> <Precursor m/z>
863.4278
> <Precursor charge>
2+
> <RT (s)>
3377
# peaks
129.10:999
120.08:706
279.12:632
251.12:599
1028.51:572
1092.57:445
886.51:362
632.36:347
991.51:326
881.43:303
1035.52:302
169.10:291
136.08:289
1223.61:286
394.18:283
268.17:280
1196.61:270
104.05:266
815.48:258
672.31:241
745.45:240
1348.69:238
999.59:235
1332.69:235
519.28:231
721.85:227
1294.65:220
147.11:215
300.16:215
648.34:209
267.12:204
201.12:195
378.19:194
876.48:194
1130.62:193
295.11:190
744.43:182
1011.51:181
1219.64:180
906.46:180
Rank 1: MFVEALEEIAM[Oxidation]DIAK (prob. 0.90)
Mods: oxidation on M11; Mass error: +2.6 ppm; Intensity explained: 40%; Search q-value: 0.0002; Taxon: Methanococcus maripaludis
Ions assigned: 104.05 -> imm M, 120.08 -> imm F, 129.10 -> y1-H2O, 147.11 -> y1, 201.12 -> y2-NH3, 251.12 -> a2, 279.12 -> b2, 300.16 -> internal VEA, 378.19 -> b3, 906.46 -> y8, 1035.52 -> y9, 1219.64 -> y11, 1348.69 -> y12

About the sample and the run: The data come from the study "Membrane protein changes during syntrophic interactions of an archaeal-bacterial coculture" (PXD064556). The study's record names Nitratidesulfovibrio vulgaris str. Hildenborough and Methanococcus maripaludis S2. The study examines how membrane proteins change when the methanogenic archaeon Methanococcus maripaludis grows in syntrophic coculture with the bacterium Desulfovibrio vulgaris. Monocultures of each partner and cocultures were grown anaerobically in CCMA medium to stationary phase, in 5 biological replicates each, and analysed by label-free proteomics. Sample details: treatment: monoculture; material: whole cells; medium: CCMA medium, anaerobic, 37 °C; time: stationary phase. Proteins were digested with trypsin. The peptide ions were fragmented by HCD; the mass spectrometer was Orbitrap Exploris 480.